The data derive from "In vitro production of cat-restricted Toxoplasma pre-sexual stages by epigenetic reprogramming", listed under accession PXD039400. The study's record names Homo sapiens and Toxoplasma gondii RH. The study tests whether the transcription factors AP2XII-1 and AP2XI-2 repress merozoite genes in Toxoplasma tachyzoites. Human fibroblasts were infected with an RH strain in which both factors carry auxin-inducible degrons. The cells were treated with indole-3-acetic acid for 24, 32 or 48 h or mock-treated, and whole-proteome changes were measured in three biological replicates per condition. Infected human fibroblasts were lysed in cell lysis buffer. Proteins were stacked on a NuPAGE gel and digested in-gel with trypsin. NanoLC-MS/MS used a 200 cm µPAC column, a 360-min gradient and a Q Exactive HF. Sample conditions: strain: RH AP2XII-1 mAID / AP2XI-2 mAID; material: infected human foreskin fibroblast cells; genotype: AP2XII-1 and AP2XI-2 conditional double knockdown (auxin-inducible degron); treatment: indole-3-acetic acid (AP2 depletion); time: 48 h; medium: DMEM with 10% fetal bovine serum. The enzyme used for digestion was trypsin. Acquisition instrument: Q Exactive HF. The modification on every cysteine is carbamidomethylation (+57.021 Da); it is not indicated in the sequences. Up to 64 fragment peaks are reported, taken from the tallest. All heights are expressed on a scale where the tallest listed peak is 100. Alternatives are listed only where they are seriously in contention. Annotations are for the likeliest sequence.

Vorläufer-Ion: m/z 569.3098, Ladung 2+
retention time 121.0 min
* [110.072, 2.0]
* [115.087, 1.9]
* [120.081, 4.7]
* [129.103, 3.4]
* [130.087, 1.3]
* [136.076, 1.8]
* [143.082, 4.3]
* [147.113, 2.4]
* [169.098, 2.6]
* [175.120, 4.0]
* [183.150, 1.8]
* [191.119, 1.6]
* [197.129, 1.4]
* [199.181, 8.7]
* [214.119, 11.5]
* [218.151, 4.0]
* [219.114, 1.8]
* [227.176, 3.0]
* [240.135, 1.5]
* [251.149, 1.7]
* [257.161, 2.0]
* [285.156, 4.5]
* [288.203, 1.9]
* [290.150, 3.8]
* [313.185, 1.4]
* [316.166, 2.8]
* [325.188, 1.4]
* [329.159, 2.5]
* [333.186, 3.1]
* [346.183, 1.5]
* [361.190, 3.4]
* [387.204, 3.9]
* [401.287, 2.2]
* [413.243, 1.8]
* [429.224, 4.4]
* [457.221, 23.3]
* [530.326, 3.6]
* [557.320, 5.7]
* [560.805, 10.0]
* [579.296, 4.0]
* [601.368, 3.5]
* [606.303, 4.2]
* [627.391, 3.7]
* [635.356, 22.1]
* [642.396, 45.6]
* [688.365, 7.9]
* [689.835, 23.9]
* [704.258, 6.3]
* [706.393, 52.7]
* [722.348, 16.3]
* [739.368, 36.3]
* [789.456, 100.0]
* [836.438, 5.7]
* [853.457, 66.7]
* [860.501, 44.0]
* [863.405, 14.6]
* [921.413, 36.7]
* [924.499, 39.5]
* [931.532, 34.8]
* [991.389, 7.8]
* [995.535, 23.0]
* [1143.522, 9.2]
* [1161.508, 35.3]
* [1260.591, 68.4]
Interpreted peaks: 115.087 a2, 120.081 imm. F, 143.082 b2, 175.120 y1, 214.119 b3, 257.161 a4, 285.156 b4, 288.203 y2, 290.150 internal-AAF, 361.190 internal-AAAF, 401.287 y3, 635.356 y5, 642.396 y6-CH4SO, 706.393 y6, 836.438 y7-NH3, 853.457 y7, 860.501 y8-CH4SO, 924.499 y8, 931.532 y9-CH4SO, 995.535 y9
Ranking:
- AAAAFASM(+15.99)LLR: confident, 99%
Modified residues: oxidation on M8; Elemental formula: C50H84N14O14S; Precursor mass error: +3.4 ppm; Matched intensity: 44%; Neutral mass: 1136.605 Da